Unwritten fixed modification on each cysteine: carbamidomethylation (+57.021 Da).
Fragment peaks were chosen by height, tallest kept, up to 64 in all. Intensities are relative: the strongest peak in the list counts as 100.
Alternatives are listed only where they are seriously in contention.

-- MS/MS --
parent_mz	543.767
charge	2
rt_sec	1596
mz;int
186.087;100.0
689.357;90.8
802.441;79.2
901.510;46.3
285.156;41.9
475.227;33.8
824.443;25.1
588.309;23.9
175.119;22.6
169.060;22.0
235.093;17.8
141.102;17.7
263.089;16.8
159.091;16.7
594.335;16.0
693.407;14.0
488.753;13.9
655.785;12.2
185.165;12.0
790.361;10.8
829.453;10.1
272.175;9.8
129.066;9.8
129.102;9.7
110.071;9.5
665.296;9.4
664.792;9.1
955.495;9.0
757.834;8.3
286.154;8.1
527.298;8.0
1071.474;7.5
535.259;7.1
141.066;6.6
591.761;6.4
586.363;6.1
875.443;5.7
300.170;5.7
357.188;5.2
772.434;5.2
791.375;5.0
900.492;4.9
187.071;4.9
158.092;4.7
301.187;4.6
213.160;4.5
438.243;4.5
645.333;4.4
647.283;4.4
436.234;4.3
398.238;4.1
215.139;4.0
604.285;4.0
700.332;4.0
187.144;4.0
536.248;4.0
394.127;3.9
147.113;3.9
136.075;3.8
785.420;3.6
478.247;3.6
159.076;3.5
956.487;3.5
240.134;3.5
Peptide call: MMMVGVHGPK
Probability correct: 95%
Other candidates: none
Calculated monoisotopic mass: 1085.5184 Da | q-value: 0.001 | Source protein: Filamin-C (Flnc, Q8VHX6) | Position in protein: 2668-2677 | Organism: Mus musculus | Cleavage: one end was not made by the enzyme
What each peak is: y8 = 824.443, a2 = 235.093, b2 = 263.089, y6 = 594.335, y7 = 693.407, y1-H2O = 129.102, imm H = 110.071, y9 = 955.495, precursor-NH3 2+ = 535.259, y3 = 301.187, y4 = 438.243, b3 = 394.127, y1 = 147.113, y9 2+ = 478.247

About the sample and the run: The sample is from Mus musculus. Sample details: material: primary myoblasts; genotype: floxed control (Tnf flox); time: 2 days differentiation; extract: cytoplasmic protein fraction. Proteolysis was carried out with trypsin. Spectra were recorded on Orbitrap Exploris 480 using HCD fragmentation.